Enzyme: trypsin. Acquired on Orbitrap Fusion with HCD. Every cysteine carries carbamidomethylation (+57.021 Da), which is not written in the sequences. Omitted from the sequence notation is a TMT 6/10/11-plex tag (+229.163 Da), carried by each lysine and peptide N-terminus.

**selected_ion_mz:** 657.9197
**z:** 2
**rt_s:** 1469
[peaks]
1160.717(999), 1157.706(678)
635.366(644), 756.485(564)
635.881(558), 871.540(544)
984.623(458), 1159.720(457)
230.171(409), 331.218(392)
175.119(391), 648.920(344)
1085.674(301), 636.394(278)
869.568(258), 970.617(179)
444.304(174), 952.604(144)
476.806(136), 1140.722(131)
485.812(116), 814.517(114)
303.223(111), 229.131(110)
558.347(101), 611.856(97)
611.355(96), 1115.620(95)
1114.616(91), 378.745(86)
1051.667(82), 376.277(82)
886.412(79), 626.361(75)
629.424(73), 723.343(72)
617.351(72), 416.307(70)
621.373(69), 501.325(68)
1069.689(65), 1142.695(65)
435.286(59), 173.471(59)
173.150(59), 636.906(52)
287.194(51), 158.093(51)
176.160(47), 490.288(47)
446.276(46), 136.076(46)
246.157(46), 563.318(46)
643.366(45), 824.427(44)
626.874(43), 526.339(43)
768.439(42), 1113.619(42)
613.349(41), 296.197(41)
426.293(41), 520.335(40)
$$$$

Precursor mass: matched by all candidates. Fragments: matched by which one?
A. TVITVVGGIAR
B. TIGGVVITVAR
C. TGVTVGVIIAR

B - TIGGVVITVAR.

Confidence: 99%
Identified fragments:
175.119 → y(1)
246.157 → y(2)
446.276 → y(4)
814.517 → y(8)
871.540 → y(9)
984.623 → y(10)
331.218 → b(1)
444.304 → b(2)
501.325 → b(3)
558.347 → b(4)
756.485 → b(6)
869.568 → b(7)
970.617 → b(8)
1069.689 → b(9)
1140.722 → b(10)
158.093 → y(1)-NH3
229.131 → y(2)-NH3
426.293 → b(2)-H2O
952.604 → b(8)-H2O
1051.667 → b(9)-H2O
303.223 → a(1)
416.307 → a(2)
648.920 → precursor-H2O²⁺
230.171 → intact tag